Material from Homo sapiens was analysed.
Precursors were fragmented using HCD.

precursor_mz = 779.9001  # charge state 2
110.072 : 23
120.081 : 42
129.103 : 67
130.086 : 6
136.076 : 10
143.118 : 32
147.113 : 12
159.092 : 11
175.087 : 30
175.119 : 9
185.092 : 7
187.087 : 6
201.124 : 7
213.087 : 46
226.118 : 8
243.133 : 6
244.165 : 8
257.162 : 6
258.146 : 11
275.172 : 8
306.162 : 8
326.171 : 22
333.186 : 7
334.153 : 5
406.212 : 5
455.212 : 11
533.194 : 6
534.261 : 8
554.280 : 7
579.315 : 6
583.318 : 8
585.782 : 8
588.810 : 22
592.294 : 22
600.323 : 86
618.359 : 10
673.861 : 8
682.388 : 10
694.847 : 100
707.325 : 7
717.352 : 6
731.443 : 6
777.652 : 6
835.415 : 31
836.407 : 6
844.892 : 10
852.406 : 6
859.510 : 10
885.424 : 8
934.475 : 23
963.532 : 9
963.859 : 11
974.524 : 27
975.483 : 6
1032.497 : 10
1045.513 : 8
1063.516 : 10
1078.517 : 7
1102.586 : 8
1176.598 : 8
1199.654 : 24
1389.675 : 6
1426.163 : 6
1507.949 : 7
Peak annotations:
- y1, 147.113
- y2, 275.172
- y3, 406.212
- y4, 592.294
- y5, 707.325
- y6, 835.415
- y7, 934.475
- y8, 1063.516
- y9, 1176.598
- y9++, 588.810
- y11++, 694.847
- y1-H2O, 129.103
- y1-NH3, 130.086
- y2-H2O, 257.162
- y2-NH3, 258.146
- y8-H2O, 1045.513
- a2, 143.118
- int(LPD), 326.171
- int(PDLE), 455.212
- int(PDLEV), 554.280
- immonium W, 159.092
Proposed peptides:
1) GLPDLEVKDWMQK: almost certain, 99%
Mods: none
Formula: C70H111N17O21S
Precursor error: -0.3 ppm
Protein: Oxidative stress-induced growth inhibitor 1 (OSGIN1, Q9UJX0)
Protein positions: 148-160
Protein's organism: Homo sapiens
Order taken from the database: G1-L2, P3-D4